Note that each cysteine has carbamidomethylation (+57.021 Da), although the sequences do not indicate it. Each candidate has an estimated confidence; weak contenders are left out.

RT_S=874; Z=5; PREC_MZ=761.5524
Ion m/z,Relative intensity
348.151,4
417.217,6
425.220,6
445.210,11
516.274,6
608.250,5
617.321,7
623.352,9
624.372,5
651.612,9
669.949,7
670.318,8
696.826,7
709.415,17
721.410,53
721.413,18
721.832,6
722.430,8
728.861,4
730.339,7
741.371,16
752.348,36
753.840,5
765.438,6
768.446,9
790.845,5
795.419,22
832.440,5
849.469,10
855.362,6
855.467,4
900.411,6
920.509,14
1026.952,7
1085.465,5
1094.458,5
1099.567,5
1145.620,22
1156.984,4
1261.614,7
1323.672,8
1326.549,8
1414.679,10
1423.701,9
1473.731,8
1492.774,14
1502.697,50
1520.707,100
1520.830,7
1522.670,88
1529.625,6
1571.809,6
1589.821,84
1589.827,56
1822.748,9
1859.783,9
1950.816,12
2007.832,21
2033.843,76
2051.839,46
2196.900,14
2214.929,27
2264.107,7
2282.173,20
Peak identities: none
Putative peptide: no confident match

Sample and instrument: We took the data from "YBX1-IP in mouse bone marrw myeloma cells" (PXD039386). Sample organism: Mus musculus. Sample details: material: bone marrow myeloma cells; treatment: immunoprecipitation with anti-YBX1 antibody; extract: YBX1 immunoprecipitate, in-gel trypsin digest. Peptides were generated by digestion with trypsin. These are CID spectra acquired on Q Exactive HF.